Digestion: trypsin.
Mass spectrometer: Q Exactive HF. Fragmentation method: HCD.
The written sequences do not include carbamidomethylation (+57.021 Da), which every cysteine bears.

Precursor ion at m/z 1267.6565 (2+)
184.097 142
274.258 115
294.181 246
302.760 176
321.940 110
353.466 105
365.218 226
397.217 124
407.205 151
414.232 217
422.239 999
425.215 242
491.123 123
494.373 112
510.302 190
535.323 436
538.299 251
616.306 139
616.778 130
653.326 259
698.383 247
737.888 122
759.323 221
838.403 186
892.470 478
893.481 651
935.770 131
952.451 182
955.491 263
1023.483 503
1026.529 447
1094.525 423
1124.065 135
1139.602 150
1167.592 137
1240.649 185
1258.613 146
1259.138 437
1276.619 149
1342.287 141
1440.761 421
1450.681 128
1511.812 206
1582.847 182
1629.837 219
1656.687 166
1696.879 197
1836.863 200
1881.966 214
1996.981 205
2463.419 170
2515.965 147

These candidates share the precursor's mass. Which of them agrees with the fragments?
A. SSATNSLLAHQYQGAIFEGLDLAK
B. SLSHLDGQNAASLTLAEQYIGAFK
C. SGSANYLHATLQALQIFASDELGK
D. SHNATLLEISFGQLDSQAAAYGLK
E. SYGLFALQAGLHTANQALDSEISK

Candidate B. Matches among the b and y ions: 1 for A, 24 for B, 0 for C, 1 for D and 2 for E.

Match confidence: 90%
Peak labels: 294.18 y2; 365.22 y3; 397.22 a4; 407.21 b4-H2O; 422.24 y4; 425.22 b4; 510.30 a5; 535.32 y5; 538.30 b5; 653.33 b6; 698.38 y6; 838.40 b8; 952.45 b9; 955.49 y8; 1023.48 b10; 1026.53 y9; 1094.53 b11; 1124.07 y21++; 1139.60 y10; 1167.59 y22++; 1240.65 y11; 1259.14 prec-NH3++; 1276.62 b13-H2O; 1440.76 y13; 1511.81 y14; 1582.85 y15; 1696.88 y16; 1881.97 y18; 1996.98 y19